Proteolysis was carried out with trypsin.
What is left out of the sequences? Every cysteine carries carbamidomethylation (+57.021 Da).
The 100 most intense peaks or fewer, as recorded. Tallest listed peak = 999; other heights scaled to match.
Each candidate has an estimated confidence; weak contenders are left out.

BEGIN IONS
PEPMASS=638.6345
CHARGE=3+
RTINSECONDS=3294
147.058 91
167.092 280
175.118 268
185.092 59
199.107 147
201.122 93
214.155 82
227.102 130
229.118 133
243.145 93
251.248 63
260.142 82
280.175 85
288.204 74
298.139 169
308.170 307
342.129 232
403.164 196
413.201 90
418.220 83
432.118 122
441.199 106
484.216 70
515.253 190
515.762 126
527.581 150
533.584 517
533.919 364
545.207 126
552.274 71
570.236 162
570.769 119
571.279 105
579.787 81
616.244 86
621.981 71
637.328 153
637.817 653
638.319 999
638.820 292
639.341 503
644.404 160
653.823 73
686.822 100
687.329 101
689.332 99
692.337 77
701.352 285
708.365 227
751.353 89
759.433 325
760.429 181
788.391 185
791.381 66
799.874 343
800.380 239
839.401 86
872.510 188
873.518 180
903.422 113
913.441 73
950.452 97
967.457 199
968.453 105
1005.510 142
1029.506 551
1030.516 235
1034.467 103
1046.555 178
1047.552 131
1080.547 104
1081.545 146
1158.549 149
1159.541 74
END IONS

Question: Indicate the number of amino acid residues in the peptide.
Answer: Length: 17 residues.

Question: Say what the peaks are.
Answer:
m/z 175.118: y1 +R
m/z 552.274: y4 +TFE
m/z 689.332: y5 +H
m/z 1029.506: y9
m/z 515.253: y9 2+
m/z 1158.549: y10 +E
m/z 686.822: y12 2+ +DV
m/z 751.353: y13 2+ +E
m/z 799.874: y14 2+ +P
m/z 533.584: y14 3+
m/z 571.279: y15 3+ +L
m/z 413.201: b4
m/z 570.769: y10-H2O 2+
m/z 298.139: b3-H2O
m/z 342.129: int(PED)
m/z 441.199: int(PEDV)
m/z 570.236: int(PEDVE)
m/z 533.919: y14 3+ isotope
m/z 687.329: y12 2+ isotope
m/z 800.380: y14 2+ isotope
m/z 1030.516: y9 isotope

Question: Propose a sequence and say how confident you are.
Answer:
1. DSLPEDVEPATAHTFER	very high